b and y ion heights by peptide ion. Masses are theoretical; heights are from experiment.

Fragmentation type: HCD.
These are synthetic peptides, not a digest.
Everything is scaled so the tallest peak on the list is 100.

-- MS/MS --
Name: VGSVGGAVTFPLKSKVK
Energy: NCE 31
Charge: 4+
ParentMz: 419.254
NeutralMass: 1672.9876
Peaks
[147.113,10] y1
[157.097,7] b2
[244.129,5] b3
[246.181,5] y2
[267.185,1] y7+++
[295.205,1] y5++
[316.208,1] y8+++
[343.198,4] b4
[349.890,1] y9+++
[351.747,1] y6++
[374.276,2] y3
[382.913,2] y10+++
[400.274,100] y7++
[457.241,6] b6
[461.308,11] y4
[473.808,31] y8++
[477.629,1] y14+++
[524.332,49] y9++
[528.278,8] b7
[573.866,26] y10++
[589.403,14] y5
[609.384,4] y11++
[627.346,1] b8
[637.895,5] y12++
[666.406,16] y13++
[702.487,9] y6
[715.940,1] y14++
[799.540,53] y7
[946.608,5] y8
[1047.656,5] y9

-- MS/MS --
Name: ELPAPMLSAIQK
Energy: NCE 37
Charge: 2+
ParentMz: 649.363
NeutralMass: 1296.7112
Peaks
[147.113,61] y1
[243.134,63] b2
[275.171,20] y2
[340.187,8] b3
[388.255,15] y3
[444.255,100] y8++
[459.293,16] y4
[479.773,2] y9++
[528.299,3] y10++
[546.325,45] y5
[659.409,48] y6
[790.449,42] y7
[887.502,100] y8
[958.539,18] y9
[1055.592,19] y10

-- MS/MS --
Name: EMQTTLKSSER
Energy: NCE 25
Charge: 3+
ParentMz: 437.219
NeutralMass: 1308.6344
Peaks
[175.119,15] y1
[303.664,9] y5++
[304.162,6] y2
[360.206,12] y6++
[391.194,5] y3
[410.730,29] y7++
[461.254,100] y8++
[478.226,23] y4
[525.283,48] y9++
[590.803,10] y10++
[606.321,14] y5
[719.405,4] y6
[820.452,3] y7

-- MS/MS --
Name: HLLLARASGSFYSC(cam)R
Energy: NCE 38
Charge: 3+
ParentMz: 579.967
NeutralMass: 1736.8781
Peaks
[175.119,41] y1
[251.150,50] b2
[335.150,3] y2
[364.234,7] b3
[422.182,12] y3
[585.245,9] y4
[631.291,9] y11++
[687.833,21] y12++
[732.313,7] y5
[744.375,100] y13++
[800.917,63] y14++
[819.345,2] y6
[876.367,9] y7
[963.399,16] y8
[1034.436,20] y9

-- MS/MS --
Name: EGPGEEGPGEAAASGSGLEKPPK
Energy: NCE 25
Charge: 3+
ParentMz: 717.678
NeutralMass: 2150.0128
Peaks
[147.113,2] y1
[171.113,1] y3++
[187.071,3] b2
[244.166,3] y2
[284.124,33] b3
[341.146,6] b4
[341.218,16] y3
[384.734,2] y7++
[428.250,2] y8++
[456.761,3] y9++
[469.313,5] y4
[470.188,11] b5
[500.277,3] y10++
[535.796,5] y11++
[571.314,3] y12++
[599.231,5] b6
[606.833,7] y13++
[671.354,2] y14++
[699.865,4] y15++
[711.440,2] y6
[748.391,37] y16++
[768.461,3] y7
[776.902,100] y17++
[841.423,89] y18++
[855.493,2] y8
[905.945,17] y19++
[912.515,6] y9
[934.455,18] y20++
[939.369,2] b10
[982.982,5] y21++
[999.547,10] y10
[1010.406,4] b11
[1011.492,2] y22++
[1070.584,4] y11
[1141.621,2] y12

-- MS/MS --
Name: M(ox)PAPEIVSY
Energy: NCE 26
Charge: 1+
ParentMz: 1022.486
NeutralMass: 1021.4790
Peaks
[245.095,34] b2
[269.113,2] y2
[316.133,41] b3
[368.182,1] y3
[413.185,3] b4
[481.266,3] y4
[542.228,21] b5
[655.312,48] b6
[707.361,100] y6
[754.380,61] b7
[778.398,18] y7
[841.412,14] b8
[875.451,6] y8

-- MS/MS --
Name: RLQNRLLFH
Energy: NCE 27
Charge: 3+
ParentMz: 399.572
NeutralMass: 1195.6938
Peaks
[156.077,63] y1
[265.160,1] y4++
[270.192,2] b2
[303.145,8] y2
[334.701,12] b5++
[391.243,8] b6++
[398.251,3] b3
[416.229,3] y3
[447.785,30] b7++
[464.262,1] y7++
[512.294,2] b4
[520.804,3] y8++
[521.319,100] b8++
[529.313,4] y4
[668.395,1] b5
[799.457,1] y6
[894.563,2] b7
[927.516,1] y7

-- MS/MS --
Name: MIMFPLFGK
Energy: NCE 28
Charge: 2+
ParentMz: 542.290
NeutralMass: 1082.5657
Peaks
[147.113,1] y1
[204.134,3] y2
[245.132,44] b2
[281.173,1] y5++
[351.203,11] y3
[354.708,1] y6++
[376.172,10] b3
[420.228,1] y7++
[464.287,1] y4
[476.770,1] y8++
[523.241,1] b4
[561.340,54] y5
[708.408,33] y6
[733.378,1] b6
[839.448,100] y7
[952.532,15] y8

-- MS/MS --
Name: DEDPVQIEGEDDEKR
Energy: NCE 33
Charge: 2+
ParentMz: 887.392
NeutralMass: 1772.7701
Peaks
[175.119,17] y1
[245.077,17] b2
[303.214,18] y2
[360.104,31] b3
[432.257,17] y3
[457.157,36] b4
[547.283,19] y4
[556.225,14] b5
[609.784,7] y10++
[662.310,13] y5
[684.284,20] b6
[707.844,63] y12++
[765.358,9] y13++
[797.368,13] b7
[848.374,63] y7
[977.417,100] y8
[1090.501,90] y9
[1218.560,43] y10
[1317.628,13] y11
[1414.681,17] y12

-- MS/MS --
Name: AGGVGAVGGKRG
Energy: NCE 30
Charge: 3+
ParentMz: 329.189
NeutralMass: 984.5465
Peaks
[129.066,20] b2
[186.087,6] b3
[232.140,3] y2
[237.643,7] y5++
[285.156,4] b4
[287.177,17] y6++
[322.696,7] y7++
[342.177,6] b5
[351.206,35] y8++
[400.741,4] y9++
[417.257,9] y4
[429.251,3] y10++
[457.762,6] y11++
[474.278,100] y5
[573.347,46] y6
[644.384,17] y7
[701.405,73] y8

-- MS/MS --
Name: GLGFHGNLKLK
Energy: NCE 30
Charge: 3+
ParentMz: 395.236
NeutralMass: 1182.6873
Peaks
[147.113,38] y1
[171.113,20] b2
[228.134,2] b3
[260.197,28] y2
[388.292,8] y3
[405.253,100] y7++
[478.787,6] y8++
[501.376,5] y4
[507.298,84] y9++
[615.419,4] y5
[672.440,52] y6
[809.499,18] y7

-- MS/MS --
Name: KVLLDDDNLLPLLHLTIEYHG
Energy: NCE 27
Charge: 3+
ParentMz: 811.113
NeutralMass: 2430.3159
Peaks
[213.098,39] y2
[228.171,18] b2
[341.255,15] b3
[376.162,24] y3
[454.339,13] b4
[457.235,6] b8++
[485.243,32] y8++
[505.204,11] y4
[513.777,10] b9++
[541.785,12] y9++
[569.366,10] b5
[570.319,8] b10++
[618.288,8] y5
[618.845,11] b11++
[646.854,100] y11++
[675.387,5] b12++
[684.393,5] b6
[703.396,14] y12++
[719.336,33] y6
[731.929,3] b13++
[759.938,3] y13++
[799.420,16] b7
[800.459,36] b14++
[816.959,8] y14++
[832.420,36] y7
[857.001,24] b15++
[874.473,7] y15++
[907.525,8] b16++
[913.463,27] b8
[931.986,11] y16++
[969.479,38] y8
[989.499,20] y17++
[1026.547,41] b9
[1028.588,28] b18++
[1046.042,23] y18++
[1082.563,12] y9
[1102.583,48] y19++
[1110.120,18] b19++
[1139.631,46] b10
[1152.118,14] y20++
[1195.647,6] y10
[1292.700,44] y11
[1349.767,5] b12
[1405.784,4] y12
[1462.852,4] b13

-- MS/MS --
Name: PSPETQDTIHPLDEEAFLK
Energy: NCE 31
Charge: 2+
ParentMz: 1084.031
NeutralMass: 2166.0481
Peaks
[147.113,12] y1
[185.092,11] b2
[260.197,19] y2
[407.265,19] y3
[411.187,10] b4
[478.302,16] y4
[512.235,2] b5
[607.345,7] y5
[640.294,5] b6
[716.341,2] b13++
[736.388,16] y6
[755.321,12] b7
[780.862,1] b14++
[828.417,2] y14++
[845.384,7] b15++
[851.415,10] y7
[856.368,2] b8
[878.941,14] y15++
[880.902,15] b16++
[943.463,5] y16++
[954.437,6] b17++
[964.499,6] y8
[969.452,8] b9
[991.989,84] y17++
[1010.979,4] b18++
[1035.505,20] y18++
[1061.551,100] y9
[1106.511,37] b10
[1198.610,51] y10
[1311.694,10] y11
[1316.648,2] b12
[1412.742,15] y12
[1431.675,6] b13
[1527.769,14] y13
[1655.828,2] y14
[1689.760,2] b15
[1756.875,8] y15
[1760.797,2] b16

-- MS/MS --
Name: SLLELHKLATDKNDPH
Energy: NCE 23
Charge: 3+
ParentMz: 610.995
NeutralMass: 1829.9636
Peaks
[156.077,7] y1
[201.123,7] b2
[253.130,62] y2
[305.651,1] y5++
[314.207,2] b3
[413.688,1] y7++
[443.250,2] b4
[449.207,1] y8++
[467.790,1] b8++
[482.199,1] y4
[503.308,1] b9++
[505.749,1] y9++
[553.832,1] b10++
[556.334,1] b5
[569.796,1] y10++
[638.326,5] y11++
[675.393,2] b12++
[693.393,1] b6
[694.868,4] y12++
[725.321,1] y6
[732.414,1] b13++
[759.389,7] y13++
[789.928,100] b14++
[815.931,13] y14++
[821.488,1] b7
[826.369,1] y7
[838.454,2] b15++
[897.406,1] y8
[934.572,1] b8
[1005.609,1] b9
[1010.490,1] y9
[1221.684,1] b11